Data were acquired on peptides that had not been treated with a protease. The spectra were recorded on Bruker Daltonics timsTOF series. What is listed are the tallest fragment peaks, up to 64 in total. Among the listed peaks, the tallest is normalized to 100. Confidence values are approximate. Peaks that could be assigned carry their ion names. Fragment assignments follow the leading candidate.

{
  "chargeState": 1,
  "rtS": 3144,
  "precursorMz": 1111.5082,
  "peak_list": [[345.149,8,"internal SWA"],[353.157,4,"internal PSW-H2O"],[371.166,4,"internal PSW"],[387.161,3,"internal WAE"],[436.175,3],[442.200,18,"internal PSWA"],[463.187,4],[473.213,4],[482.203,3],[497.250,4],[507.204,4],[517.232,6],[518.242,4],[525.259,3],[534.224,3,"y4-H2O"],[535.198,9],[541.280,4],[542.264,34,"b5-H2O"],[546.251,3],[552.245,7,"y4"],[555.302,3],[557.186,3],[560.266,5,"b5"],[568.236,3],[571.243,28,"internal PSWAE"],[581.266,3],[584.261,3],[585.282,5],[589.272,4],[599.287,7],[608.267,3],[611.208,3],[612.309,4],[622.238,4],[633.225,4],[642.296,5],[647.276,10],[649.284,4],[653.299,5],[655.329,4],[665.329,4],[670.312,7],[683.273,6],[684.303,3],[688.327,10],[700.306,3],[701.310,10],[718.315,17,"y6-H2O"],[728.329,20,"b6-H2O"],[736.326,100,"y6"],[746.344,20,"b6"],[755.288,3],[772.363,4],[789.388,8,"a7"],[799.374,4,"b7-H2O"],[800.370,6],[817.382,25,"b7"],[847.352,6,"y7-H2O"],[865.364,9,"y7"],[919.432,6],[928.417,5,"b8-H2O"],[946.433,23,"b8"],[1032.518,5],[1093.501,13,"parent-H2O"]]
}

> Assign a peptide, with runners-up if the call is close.
VFEPSWAEF
Probability: 0.99

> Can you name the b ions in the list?
b5, b6, b7 and b8.

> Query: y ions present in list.
y4, y6 and y7.